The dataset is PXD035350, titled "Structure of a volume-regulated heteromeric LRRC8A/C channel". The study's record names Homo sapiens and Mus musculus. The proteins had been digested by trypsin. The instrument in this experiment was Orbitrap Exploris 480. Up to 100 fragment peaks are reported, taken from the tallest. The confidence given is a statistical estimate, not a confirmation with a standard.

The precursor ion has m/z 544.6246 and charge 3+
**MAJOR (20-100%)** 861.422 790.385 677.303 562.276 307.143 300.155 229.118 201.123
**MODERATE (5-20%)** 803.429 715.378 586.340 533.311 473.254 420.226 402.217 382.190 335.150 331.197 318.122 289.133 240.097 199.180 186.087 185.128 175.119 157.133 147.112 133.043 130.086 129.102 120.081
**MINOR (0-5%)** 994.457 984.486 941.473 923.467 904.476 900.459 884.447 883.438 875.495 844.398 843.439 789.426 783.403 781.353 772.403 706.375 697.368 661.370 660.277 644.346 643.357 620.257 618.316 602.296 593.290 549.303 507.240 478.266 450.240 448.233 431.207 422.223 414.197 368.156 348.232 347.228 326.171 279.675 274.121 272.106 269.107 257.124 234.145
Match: C(+57.02)KLALEQQQLIC(+57.02)K (0.99)
Modifications: carbamidomethylation on C1 and carbamidomethylation on C12 | Formula: C69H122N20O21S2 | Theoretical neutral mass: 1630.8535 Da | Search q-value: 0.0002 | Residues whose order the peaks leave open: C1-K2
Marked peaks:
y1-H2O 129.102
y1-NH3 130.086
a1 133.043
y1 147.112
b2-NH3 272.106
b2 289.133
y2 307.143
b3 402.217
y3 420.226
b7++ 422.223
b4 473.254
y4 533.311
b5 586.340
y5-NH3 644.346
y5 661.370
b6-H2O 697.368
b6 715.378
y6-NH3 772.403
y6 789.426
b7 843.439
y7-NH3 900.459